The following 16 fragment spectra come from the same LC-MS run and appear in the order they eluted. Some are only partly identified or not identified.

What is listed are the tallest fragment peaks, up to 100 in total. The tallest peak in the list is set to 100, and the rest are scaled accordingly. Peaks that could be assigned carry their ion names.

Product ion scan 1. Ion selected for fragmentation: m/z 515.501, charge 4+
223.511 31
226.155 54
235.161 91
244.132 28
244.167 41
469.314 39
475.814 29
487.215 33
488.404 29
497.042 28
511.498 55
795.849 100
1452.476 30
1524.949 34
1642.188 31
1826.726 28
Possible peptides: unknown

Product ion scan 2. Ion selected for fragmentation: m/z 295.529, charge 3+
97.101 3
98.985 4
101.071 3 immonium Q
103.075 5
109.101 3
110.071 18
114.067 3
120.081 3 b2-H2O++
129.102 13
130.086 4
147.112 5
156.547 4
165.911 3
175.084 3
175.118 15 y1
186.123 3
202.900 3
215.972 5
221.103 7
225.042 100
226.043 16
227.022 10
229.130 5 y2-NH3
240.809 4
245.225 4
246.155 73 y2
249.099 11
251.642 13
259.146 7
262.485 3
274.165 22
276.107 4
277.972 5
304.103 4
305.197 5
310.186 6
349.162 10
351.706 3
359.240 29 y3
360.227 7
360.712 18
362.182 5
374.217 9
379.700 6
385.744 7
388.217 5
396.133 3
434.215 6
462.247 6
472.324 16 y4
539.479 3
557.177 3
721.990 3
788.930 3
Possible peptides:
#1 KQRLLAR (0.80)

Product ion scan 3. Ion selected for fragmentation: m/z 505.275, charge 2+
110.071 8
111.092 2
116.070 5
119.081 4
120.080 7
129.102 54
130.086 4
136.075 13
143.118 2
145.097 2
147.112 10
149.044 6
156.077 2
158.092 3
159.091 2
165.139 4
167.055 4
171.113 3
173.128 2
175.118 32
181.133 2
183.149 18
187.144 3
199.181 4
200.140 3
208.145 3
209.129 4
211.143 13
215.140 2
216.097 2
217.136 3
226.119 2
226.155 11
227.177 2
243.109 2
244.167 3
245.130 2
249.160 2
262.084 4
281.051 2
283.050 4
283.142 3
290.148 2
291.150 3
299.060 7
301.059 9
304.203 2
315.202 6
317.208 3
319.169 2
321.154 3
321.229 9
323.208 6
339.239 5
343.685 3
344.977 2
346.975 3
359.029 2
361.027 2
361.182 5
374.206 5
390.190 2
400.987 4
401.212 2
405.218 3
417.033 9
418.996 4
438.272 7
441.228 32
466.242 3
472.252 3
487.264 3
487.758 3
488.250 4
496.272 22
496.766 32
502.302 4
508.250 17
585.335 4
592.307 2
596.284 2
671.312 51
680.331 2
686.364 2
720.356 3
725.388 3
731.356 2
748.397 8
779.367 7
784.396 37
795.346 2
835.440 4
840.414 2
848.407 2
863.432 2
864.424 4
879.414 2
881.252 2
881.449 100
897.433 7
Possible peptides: unassigned

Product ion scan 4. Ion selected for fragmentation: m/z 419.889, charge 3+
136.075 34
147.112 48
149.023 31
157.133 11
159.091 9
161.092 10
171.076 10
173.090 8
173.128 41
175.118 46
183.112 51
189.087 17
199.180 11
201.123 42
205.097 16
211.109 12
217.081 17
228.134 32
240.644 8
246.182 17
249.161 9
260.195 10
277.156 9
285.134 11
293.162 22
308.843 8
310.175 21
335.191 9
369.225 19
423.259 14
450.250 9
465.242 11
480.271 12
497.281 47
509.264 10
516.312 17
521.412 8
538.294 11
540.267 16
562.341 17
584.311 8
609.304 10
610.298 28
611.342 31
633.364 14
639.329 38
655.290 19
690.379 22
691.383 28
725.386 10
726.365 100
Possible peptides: no reliable match

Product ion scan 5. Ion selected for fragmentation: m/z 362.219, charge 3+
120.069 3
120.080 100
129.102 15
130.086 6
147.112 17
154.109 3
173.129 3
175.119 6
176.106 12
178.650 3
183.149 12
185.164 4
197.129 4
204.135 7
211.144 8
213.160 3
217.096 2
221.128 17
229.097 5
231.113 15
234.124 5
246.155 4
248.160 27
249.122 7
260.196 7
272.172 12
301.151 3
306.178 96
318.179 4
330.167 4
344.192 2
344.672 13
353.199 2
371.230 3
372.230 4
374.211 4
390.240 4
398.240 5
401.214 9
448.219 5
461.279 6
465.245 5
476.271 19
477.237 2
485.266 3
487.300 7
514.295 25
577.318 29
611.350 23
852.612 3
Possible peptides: no confident match

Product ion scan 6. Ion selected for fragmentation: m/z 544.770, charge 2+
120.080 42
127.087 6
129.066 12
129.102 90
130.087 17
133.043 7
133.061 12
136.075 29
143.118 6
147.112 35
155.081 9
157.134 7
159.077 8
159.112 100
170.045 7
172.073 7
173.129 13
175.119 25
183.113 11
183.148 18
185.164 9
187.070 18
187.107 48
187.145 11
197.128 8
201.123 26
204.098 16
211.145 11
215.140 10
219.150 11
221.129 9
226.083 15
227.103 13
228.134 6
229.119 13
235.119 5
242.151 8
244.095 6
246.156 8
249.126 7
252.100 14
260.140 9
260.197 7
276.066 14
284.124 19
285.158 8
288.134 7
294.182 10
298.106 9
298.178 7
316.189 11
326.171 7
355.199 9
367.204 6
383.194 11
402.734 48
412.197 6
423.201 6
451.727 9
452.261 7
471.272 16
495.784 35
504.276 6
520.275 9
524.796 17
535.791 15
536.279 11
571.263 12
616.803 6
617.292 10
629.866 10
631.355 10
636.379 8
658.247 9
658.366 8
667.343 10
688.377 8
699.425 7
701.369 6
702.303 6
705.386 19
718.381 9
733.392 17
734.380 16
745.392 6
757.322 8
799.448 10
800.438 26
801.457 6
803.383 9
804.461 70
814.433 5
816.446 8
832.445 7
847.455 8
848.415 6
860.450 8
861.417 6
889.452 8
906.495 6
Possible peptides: no peptide assigned

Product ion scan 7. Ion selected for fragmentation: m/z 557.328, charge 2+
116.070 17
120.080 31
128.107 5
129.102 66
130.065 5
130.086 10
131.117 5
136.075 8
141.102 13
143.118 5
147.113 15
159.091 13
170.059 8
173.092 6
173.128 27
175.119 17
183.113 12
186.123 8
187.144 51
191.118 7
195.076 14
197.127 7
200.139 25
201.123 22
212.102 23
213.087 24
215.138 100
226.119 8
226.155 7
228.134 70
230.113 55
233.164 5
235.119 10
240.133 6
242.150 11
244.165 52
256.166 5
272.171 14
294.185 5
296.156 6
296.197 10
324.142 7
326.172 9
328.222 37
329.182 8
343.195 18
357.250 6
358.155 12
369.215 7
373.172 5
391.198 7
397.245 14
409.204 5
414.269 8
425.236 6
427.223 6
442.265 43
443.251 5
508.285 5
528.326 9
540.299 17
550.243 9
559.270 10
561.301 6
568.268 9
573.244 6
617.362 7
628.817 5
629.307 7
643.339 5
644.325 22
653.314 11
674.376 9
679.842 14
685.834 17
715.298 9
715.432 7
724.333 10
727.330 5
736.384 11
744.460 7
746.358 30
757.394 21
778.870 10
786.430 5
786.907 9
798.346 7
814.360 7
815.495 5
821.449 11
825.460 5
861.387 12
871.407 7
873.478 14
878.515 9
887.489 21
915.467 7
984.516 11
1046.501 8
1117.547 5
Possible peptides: unidentified
Several fragments fit a peptide of similar m/z: VTIAGLAGKDPVQC[+57.0215]SR (3+, m/z 557.97): y1 at 175.119 | b2 at 201.123 | b5 at 442.265 | y4 at 550.243 | y6 at 746.358 | y7 at 861.387 | y9 at 1046.501 | y10 at 1117.547

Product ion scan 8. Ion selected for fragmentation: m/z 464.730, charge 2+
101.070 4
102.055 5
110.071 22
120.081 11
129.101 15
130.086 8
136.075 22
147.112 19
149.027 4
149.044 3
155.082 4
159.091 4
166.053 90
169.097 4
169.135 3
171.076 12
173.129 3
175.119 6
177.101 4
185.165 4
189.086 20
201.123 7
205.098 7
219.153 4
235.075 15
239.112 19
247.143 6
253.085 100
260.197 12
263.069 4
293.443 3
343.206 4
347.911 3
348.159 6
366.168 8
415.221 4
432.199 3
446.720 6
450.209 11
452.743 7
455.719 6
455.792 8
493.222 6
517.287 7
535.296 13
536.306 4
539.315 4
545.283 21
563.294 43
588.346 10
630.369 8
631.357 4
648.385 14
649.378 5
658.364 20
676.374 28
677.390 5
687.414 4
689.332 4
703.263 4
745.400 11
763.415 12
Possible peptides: no peptide assigned

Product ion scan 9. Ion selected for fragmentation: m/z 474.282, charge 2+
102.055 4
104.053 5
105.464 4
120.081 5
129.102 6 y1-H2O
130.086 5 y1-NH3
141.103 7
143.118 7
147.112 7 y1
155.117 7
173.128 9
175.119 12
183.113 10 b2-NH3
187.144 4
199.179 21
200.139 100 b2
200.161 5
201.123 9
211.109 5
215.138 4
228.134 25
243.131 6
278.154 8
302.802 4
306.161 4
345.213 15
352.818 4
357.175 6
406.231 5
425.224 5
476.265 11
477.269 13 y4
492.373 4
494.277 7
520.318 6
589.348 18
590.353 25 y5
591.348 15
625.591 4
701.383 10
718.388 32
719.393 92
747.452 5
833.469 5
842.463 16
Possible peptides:
#1 KASALSRSK (0.55)
Apparently also in the isolation window: NIELAVMR (2+, m/z 473.26): y1 at 175.119 | b2 at 228.134 | y2 at 306.161 | b3 at 357.175 | y4 at 476.265 | y5 at 589.348 | y6 at 718.388

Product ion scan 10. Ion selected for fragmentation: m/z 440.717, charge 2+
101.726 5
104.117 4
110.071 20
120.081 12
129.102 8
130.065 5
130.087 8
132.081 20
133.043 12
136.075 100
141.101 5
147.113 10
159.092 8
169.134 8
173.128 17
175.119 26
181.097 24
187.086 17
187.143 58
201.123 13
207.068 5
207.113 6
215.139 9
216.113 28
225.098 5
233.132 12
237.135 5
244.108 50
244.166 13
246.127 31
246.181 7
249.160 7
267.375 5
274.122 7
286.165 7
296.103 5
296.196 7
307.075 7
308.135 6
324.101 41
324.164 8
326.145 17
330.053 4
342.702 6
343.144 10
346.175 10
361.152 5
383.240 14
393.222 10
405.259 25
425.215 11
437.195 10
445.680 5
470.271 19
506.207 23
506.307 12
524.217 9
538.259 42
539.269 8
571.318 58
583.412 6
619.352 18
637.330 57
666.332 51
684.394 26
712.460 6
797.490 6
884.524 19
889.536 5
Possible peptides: unknown
Several fragments fit a peptide of similar m/z: YC[+57.0215]LSILTSHVK (3+, m/z 440.90): y1 at 147.113 | y2 at 246.181 | b2 at 324.101 | y3 at 383.240 | y4 at 470.271 | b4 at 524.217 | y5 at 571.318 | y7 at 797.490 | y8 at 884.524

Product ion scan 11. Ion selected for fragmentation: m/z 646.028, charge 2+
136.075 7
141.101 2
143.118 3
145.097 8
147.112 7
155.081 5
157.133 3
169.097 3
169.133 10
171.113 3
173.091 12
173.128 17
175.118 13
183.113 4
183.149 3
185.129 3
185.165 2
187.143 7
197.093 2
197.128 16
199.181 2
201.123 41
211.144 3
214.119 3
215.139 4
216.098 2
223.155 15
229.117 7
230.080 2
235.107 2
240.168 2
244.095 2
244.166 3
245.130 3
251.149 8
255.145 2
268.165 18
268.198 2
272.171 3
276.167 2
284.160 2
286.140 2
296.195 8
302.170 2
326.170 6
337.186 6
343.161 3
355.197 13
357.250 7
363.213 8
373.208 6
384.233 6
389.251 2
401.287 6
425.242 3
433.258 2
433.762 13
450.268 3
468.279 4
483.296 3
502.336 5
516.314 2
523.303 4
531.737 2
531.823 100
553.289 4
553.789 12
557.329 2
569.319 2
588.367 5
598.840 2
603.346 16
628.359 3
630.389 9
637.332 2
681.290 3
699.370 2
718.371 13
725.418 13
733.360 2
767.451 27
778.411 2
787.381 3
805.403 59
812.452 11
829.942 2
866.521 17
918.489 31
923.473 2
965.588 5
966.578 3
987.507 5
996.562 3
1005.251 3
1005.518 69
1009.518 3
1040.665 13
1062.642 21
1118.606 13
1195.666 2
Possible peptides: no peptide assigned
Several fragments fit a peptide of similar m/z: DIPVVHQLLTR (2+, m/z 645.87): y1 at 175.118 | b2 at 229.117 | y2 at 276.167 | b3 at 326.170 | y3 at 389.251 | b4 at 425.242 | y4 at 502.336 | y5 at 630.389 | y6 at 767.451 | y7 at 866.521 | y8 at 965.588 | y9 at 1062.642

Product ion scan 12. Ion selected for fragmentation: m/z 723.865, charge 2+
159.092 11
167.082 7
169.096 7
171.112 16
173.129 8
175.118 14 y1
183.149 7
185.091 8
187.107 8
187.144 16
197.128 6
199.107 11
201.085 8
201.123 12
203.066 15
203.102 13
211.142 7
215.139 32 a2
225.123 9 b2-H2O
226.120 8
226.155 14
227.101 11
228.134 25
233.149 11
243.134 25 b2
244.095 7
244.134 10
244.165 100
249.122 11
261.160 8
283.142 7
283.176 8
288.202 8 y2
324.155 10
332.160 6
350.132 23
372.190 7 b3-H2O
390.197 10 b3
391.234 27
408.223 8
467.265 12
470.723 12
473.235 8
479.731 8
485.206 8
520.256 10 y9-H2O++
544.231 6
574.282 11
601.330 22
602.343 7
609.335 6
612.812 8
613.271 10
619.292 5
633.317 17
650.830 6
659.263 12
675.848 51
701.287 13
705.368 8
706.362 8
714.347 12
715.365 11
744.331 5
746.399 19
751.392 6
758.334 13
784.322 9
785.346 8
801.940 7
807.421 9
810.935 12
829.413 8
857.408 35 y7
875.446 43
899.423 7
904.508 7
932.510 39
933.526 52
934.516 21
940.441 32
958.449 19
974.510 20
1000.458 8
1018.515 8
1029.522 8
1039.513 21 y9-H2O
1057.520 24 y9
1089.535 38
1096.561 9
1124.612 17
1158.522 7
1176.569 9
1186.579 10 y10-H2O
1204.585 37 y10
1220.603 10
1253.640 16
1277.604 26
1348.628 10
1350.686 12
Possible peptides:
#1 IEFISSDTHELR (0.55)

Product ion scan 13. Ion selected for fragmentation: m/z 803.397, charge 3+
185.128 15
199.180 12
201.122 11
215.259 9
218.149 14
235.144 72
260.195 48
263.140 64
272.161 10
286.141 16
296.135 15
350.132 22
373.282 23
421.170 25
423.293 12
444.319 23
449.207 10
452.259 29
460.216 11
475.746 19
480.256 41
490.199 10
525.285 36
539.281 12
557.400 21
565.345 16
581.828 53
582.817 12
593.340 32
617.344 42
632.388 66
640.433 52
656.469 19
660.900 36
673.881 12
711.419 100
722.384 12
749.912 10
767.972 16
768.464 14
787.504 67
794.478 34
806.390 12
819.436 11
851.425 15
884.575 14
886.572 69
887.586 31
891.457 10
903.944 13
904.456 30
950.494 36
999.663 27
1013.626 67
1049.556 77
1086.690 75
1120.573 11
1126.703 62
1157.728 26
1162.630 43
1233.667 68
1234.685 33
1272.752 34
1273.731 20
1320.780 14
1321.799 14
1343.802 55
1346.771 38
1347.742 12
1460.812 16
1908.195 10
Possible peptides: unidentified
Several fragments fit a peptide of similar m/z: ALTGHLEEVVLALLK (2+, m/z 803.48): b2 at 185.128 | y2 at 260.195 | y3 at 373.282 | y4 at 444.319 | b5 at 480.256 | y5 at 557.400 | b6 at 593.340 | y6 at 656.469 | b7 at 722.384 | b8 at 851.425 | b9 at 950.494 | y9 at 1013.626 | b10 at 1049.556 | y10 at 1126.703 | y12 at 1320.780 | b13 at 1346.771

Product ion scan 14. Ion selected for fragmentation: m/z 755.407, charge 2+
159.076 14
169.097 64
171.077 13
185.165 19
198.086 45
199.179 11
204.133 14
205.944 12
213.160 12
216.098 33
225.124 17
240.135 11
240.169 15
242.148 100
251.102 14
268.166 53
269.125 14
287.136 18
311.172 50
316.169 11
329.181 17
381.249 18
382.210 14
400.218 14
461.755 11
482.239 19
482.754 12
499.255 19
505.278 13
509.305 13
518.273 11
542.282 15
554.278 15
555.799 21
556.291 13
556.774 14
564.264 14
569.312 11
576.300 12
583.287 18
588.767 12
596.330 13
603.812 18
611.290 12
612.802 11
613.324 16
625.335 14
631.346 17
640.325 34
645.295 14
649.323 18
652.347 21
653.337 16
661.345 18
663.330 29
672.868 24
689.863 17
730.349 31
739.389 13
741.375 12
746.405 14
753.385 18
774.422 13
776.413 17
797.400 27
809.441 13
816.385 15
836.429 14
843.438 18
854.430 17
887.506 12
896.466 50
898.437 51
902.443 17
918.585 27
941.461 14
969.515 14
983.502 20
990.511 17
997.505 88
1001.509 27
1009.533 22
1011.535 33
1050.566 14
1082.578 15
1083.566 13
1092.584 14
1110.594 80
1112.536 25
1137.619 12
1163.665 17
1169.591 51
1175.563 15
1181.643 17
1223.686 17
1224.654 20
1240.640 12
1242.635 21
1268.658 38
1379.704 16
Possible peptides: no confident match

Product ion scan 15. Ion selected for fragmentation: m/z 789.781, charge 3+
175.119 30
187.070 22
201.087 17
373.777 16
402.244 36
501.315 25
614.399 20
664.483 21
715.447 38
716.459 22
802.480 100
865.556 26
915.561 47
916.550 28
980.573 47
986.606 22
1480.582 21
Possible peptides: unidentified
Several fragments fit a peptide of similar m/z: KPLVIIAEDVDGEALSTLVLNR (3+, m/z 789.11): y1 at 175.119 | y3 at 402.244 | y4 at 501.315 | y5 at 614.399 | y6 at 715.447 | y7 at 802.480 | y8 at 915.561

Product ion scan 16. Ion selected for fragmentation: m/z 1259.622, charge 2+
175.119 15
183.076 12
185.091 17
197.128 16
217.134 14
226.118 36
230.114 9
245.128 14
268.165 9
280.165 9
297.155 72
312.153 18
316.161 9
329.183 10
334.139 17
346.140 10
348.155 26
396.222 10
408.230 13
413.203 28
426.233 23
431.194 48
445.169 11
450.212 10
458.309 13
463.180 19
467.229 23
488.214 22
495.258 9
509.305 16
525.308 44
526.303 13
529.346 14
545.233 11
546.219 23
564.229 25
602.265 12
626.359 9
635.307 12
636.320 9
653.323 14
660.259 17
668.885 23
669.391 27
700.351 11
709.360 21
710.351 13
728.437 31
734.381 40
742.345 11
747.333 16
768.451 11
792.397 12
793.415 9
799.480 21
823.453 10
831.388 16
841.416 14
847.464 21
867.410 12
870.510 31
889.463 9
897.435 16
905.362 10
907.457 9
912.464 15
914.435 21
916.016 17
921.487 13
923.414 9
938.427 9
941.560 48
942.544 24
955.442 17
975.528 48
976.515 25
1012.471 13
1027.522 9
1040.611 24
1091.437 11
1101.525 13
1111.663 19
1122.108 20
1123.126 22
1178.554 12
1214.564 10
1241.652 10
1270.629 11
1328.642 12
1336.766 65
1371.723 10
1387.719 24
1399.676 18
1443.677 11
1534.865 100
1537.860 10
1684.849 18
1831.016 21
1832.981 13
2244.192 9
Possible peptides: none found

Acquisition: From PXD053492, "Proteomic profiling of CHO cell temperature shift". Organism of origin: Cricetulus griseus. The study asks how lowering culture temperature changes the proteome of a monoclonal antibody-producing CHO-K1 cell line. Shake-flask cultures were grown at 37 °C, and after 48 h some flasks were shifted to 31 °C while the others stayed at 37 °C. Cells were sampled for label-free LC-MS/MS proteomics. Conditions of this sample: strain: CHO-K1 (monoclonal antibody producing); material: cells; medium: SFM-II; treatment: temperature shift to 31 °C. The protein sample was treated with trypsin for digestion. Fragment spectra were generated by HCD and measured on Orbitrap Eclipse.